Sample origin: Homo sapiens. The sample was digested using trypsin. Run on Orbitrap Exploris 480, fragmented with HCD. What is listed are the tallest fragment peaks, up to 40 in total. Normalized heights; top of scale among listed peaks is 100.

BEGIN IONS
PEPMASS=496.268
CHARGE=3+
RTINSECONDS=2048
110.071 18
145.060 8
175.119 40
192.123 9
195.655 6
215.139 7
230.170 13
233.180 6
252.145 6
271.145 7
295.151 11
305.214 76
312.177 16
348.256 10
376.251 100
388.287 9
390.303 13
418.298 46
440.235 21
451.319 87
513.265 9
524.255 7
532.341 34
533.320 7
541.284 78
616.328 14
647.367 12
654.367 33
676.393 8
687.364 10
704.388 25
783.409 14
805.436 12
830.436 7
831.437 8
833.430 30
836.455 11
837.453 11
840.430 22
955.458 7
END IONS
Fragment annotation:
y1 +R 175.12
y2 +H 312.18
y3 +Q 440.24
y4 +T 541.28
y4^2 271.15
y5 +I 654.37
y6 +E 783.41
y7 +G 840.43
y8 +N[Deamidated] 955.46
b1 +[TMTpro]-L 418.30
b2 +N 532.34
b3 +N[Deamidated] 647.37
b4 +G 704.39
b5 +E 833.43
y2-17 295.15
y4-17 524.26
b4-17 687.36
a1 390.30
a4 676.39
a5 805.44
IT internal 215.14
imm(H) 110.07
cleaved tag 305.21
Best hit: [TMTpro]-LNN[Deamidated]GEITQHR
P(correct): 98%
Runners-up: none
Mods: a TMTpro tag on the N-terminus and deamidation on N3
Chemical formula: C56[13C]7H104N18[15N]2O21
Calculated monoisotopic mass: 1485.7860 Da
Intensity explained: 63%
Bonds covered: 9 of 9
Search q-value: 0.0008
Source protein: C4b-binding protein alpha chain (C4BPA, P04003)
Taxon: Homo sapiens
Precursor neutral mass: 1485.782 Da